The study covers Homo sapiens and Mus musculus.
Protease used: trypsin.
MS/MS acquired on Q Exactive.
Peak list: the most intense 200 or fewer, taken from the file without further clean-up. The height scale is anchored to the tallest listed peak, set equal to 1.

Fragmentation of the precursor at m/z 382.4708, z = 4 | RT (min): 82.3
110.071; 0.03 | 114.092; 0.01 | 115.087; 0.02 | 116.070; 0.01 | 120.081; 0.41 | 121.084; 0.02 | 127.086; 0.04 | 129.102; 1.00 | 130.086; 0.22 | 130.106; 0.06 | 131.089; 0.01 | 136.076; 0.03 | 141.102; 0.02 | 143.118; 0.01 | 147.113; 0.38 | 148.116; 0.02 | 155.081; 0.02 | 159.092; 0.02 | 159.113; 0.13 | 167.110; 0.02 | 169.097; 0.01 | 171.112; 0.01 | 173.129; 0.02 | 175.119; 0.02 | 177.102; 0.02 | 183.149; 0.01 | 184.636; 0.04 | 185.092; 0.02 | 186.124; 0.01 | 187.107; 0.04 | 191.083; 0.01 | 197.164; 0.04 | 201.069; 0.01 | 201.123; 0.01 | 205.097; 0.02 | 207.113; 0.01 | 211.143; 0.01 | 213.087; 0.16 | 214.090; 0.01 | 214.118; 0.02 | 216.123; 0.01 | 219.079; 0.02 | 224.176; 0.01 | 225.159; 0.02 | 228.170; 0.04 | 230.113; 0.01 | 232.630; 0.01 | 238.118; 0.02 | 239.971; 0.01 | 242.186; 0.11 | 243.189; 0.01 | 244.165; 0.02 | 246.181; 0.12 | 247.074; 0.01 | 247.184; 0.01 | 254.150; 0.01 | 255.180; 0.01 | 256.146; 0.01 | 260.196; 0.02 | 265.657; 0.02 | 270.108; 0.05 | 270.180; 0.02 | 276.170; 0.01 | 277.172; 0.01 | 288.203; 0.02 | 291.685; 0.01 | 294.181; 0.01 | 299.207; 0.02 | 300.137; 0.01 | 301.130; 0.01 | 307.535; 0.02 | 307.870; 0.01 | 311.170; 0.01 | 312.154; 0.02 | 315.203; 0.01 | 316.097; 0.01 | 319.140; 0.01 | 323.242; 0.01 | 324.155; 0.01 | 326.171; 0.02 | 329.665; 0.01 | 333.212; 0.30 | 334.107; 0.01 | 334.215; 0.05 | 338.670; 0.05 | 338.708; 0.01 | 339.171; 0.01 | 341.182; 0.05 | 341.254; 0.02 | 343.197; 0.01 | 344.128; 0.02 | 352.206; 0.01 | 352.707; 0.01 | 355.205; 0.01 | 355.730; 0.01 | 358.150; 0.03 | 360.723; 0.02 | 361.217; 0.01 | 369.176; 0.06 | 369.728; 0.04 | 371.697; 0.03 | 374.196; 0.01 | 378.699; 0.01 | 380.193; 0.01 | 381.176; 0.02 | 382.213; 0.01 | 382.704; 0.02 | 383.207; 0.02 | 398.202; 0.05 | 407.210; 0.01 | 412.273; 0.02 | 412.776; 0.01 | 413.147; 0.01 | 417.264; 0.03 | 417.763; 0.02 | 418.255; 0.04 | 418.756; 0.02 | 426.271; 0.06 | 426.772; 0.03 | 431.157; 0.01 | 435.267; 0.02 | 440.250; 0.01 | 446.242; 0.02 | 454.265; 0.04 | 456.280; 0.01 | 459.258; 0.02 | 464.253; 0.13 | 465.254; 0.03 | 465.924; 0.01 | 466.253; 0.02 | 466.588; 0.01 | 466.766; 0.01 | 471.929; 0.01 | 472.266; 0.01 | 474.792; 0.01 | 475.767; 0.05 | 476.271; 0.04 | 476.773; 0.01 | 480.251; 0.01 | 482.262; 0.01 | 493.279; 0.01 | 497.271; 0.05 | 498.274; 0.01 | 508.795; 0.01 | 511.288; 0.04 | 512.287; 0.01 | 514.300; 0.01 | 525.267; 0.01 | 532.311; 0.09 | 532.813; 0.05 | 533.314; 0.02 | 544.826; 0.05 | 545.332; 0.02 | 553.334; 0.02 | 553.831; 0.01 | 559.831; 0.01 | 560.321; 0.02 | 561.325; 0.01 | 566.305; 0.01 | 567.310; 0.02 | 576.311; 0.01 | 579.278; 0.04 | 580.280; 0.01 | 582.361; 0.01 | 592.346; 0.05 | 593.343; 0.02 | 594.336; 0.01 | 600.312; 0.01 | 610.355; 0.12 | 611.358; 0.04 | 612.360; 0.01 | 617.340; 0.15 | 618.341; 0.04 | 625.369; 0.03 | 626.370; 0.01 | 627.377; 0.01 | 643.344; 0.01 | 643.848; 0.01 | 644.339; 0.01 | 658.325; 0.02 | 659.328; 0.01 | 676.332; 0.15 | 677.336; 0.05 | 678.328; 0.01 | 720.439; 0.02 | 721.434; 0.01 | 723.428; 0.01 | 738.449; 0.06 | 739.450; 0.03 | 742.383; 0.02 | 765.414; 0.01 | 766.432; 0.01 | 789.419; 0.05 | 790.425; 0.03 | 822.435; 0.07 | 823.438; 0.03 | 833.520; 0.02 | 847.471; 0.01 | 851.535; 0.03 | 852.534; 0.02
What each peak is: 147.113 y1, 246.181 y2, 333.212 y3, 167.110 y3++, 464.253 y4, 232.630 y4++, 579.278 y5, 676.332 y6, 338.670 y6++, 789.419 y7, 459.258 y8++, 508.795 y9++, 566.305 y10++, 643.344 y12++, 471.929 y13+++, 242.186 b2, 299.207 b3, 511.288 b5, 256.146 b5++, 610.355 b6, 738.449 b7, 369.728 b7++, 851.535 b8, 426.271 b8++, 474.792 b9++, 532.311 b10++, 129.102 y1-H2O, 130.086 y1-NH3, 228.170 y2-H2O, 315.203 y3-H2O, 446.242 y4-H2O, 658.325 y6-H2O, 329.665 y6-H2O++, 224.176 b2-H2O, 225.159 b2-NH3, 141.102 b3-H2O++, 493.279 b5-H2O, 592.346 b6-H2O, 720.439 b7-H2O, 360.723 b7-H2O++, 361.217 b7-NH3++, 833.520 b8-H2O, 417.264 b8-H2O++, 582.361 a6, 127.086 int GP-CO, 155.081 int GP, 159.113 int SV-CO, 169.097 int SV-H2O, 183.149 int LP-CO, 185.092 int PD-CO, 186.124 int KG, 187.107 int SV, 191.083 int MS-CO, 201.069 int MS-H2O, 211.143 int LP, 213.087 int PD, 219.079 int MS, 247.074 int DM, 270.108 int GPD, 312.154 int PDV, 316.097 int DMS-H2O, 326.171 int LPD, 334.107 int DMS, 341.254 int VKL, 343.197 int DVK, 344.128 int PDM, 369.176 int GPDV, 398.202 int KGPD, 431.157 int PDMS, 440.250 int PDVK, 454.265 int KLPD, 456.280 int DVKL, 553.334 int PDVKL, 130.106 y1-H2O isotope, 131.089 y1-NH3 isotope, 148.116 y1 isotope, 214.090 int PD isotope, 243.189 b2 isotope, 247.184 y2 isotope, 334.215 y3 isotope, 339.171 y6++ isotope, 417.763 b8-H2O++ isotope, 426.772 b8++ isotope, 465.254 y4 isotope, 472.266 y13+++ isotope, 532.813 b10++ isotope, 533.314 b10++ 2nd isotope, 580.280 y5 isotope, 611.358 b6 isotope, 612.360 b6 2nd isotope, 643.848 y12++ isotope, 659.328 y6-H2O isotope, 677.336 y6 isotope, 739.450 b7 isotope, 790.425 y7 isotope, 852.534 b8 isotope
What it could be:
1. LKGPDVKLPDMSVK: confident
Modified residues: none | Chemical formula: C68H119N17O20S | Cleavages seen: 13 of 13 | Taxon: Homo sapiens | Precursor neutral mass: 1525.854 Da | Order taken from the database: none